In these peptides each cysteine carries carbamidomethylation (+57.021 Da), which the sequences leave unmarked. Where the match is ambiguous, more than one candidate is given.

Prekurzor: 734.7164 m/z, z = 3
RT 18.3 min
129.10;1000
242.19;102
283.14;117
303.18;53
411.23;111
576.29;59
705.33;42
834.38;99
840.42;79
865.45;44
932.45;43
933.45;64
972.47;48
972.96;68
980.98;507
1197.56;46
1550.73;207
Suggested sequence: LKPGQKPQQTYVEECLAGR - high
Formula: C95H156N28O30S | Monoisotopic mass: 2201.1263 Da | Precursor error: +0.5 ppm | Explained intensity: 58% | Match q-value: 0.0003
Ion assignments: 242.19 -> b2 | 283.14 -> internal PGQ | 303.18 -> y3 | 411.23 -> internal KPGQ | 576.29 -> y5 | 705.33 -> y6 | 834.38 -> y7 | 932.45 -> y16++ | 933.45 -> y8 | 972.47 -> y17-NH3++ | 972.96 -> y17-NH3++ M+1 | 980.98 -> y17++ | 1197.56 -> y10 | 1550.73 -> y13

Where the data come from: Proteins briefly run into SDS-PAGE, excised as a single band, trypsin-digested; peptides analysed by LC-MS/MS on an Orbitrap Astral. Sample conditions: material: biological traces on historical clothing; extract: SDS-PAGE single band, trypsin digest. The proteins underwent trypsin digestion. Instrument: Orbitrap Astral.